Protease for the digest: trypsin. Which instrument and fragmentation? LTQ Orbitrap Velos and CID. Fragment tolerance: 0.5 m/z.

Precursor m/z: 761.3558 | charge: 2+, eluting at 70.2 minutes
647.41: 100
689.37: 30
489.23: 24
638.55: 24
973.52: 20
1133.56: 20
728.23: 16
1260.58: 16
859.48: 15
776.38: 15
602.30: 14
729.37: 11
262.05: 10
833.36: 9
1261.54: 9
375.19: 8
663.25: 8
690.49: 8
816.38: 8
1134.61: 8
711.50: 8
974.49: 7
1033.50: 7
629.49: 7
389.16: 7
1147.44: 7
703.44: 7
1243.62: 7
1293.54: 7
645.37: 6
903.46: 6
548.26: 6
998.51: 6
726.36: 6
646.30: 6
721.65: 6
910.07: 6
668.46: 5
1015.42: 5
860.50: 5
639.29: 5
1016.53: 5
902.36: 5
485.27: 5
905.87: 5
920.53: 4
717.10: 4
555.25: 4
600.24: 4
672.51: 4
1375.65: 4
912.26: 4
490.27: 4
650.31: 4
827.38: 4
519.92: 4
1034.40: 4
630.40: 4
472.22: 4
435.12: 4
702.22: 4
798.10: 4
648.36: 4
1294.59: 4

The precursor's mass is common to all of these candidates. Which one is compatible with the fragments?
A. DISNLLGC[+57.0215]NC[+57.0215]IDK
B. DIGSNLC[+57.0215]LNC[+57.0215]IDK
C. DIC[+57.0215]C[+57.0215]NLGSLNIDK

C fits best. How many b and y ions match? 9 for A, 9 for B and 20 for C.

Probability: 0.99
Explained peaks:
y2 262.05
y3 375.19
b3 389.16
y4-NH3 472.22
y4 489.23
y4 13C 490.27
y5 602.30
y11-H2O(2+) 638.55
y11(2+) 647.41
b5 663.25
y6 689.37
y6 13C 690.49
b6 776.38
b7-NH3 816.38
b7 833.36
y8 859.48
y8 13C 860.50
b8-H2O 902.36
y9 973.52
y9 13C 974.49
b9-H2O 1015.42
b9 1033.50
b9 13C 1034.40
y10 1133.56
y10 13C 1134.61
b10 1147.44
b11-NH3 1243.62
b11 1260.58
b11 13C 1261.54
y11 1293.54
y11 13C 1294.59
b12 1375.65